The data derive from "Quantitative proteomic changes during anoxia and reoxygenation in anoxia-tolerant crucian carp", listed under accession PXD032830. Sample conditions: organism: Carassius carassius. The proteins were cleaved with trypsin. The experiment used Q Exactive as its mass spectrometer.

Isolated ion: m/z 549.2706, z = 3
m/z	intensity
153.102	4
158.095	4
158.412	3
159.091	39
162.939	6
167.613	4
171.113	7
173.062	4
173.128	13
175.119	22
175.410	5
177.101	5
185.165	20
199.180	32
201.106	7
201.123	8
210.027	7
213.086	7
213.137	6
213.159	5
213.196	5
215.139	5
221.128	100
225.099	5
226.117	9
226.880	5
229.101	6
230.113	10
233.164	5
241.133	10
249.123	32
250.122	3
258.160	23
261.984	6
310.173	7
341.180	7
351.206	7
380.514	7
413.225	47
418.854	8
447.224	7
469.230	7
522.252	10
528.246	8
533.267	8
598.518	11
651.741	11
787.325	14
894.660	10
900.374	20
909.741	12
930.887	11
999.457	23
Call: TFLVWVNEEDHTR (secure)
Chemical formula: C74H108N20O23; Theoretical neutral mass: 1644.7896 Da; Precursor error: +0.2 ppm; Matched intensity: 51%; Precursor neutral mass: 1644.790 Da
Fragment annotation:
ion	m/z
y1	175.119
y3	413.225
y4	528.246
y7	900.374
y8	999.457
b2	249.123
y1-NH3	158.095
y2-H2O	258.160
a2	221.128
internal LV-CO	185.165
internal LV	213.159
W immonium	159.091